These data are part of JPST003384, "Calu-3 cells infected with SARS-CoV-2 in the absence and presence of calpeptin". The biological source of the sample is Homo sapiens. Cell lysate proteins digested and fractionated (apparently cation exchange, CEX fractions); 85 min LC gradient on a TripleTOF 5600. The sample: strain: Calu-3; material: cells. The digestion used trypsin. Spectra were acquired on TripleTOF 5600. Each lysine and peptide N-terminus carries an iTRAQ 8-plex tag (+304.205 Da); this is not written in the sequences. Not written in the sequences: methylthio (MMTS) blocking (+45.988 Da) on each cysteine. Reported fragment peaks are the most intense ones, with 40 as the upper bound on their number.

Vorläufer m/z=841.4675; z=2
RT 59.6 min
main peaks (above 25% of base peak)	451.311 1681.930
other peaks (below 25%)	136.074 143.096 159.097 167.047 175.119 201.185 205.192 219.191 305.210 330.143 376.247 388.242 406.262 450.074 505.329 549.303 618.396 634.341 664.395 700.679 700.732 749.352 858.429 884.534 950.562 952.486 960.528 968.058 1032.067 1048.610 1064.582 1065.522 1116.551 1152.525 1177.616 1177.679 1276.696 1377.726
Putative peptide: TVLMLADQMISR
Chance of being right: 90%
Runners-up: none
PTMs: only the fixed ones; Elemental formula: C65[13C]7H128N19[15N]O21S2; Intensity explained: 39%; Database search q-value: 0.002; Observed mass: 1680.920 Da; Residues whose order the peaks leave open: L3-A6, Q8-S11
Marked peaks: y1 = 175.119, b1 = 406.262, b2 = 505.329, y5 = 634.341, y6 = 749.352, b7 = 1048.610, y10 = 1177.616, y11 = 1276.696, p = 1681.930